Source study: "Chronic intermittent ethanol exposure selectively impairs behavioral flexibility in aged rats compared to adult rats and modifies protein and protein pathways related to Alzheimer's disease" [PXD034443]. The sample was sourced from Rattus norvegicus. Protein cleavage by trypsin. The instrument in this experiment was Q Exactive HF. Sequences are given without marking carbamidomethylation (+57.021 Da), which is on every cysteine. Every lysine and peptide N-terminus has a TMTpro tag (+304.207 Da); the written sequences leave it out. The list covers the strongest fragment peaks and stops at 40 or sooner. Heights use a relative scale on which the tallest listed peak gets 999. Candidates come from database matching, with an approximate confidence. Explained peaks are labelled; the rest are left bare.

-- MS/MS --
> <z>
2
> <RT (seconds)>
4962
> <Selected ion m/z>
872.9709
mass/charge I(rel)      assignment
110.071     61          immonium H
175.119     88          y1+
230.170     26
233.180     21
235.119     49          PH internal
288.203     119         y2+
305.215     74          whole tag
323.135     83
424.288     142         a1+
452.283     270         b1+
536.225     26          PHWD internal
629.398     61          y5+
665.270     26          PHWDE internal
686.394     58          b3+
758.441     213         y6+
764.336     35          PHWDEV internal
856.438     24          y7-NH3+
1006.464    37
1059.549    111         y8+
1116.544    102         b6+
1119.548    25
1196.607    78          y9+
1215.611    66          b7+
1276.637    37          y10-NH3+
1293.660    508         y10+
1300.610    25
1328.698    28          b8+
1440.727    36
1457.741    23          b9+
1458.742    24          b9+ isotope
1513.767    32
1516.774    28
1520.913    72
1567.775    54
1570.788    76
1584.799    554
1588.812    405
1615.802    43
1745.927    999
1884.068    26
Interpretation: FPHWDEVLELR [confident, 99%]
Mods: only the fixed ones
Calculated mass: 1743.9269 Da
Explained intensity: 47%
Cleavages seen: 9 of 10
Source protein: RAS protein activator like 1 (Rasal1, D3ZHY9)
Residues: 177-187
Organism: Rattus norvegicus
Precursor neutral mass: 1743.927 Da
Order taken from the database: W4-D5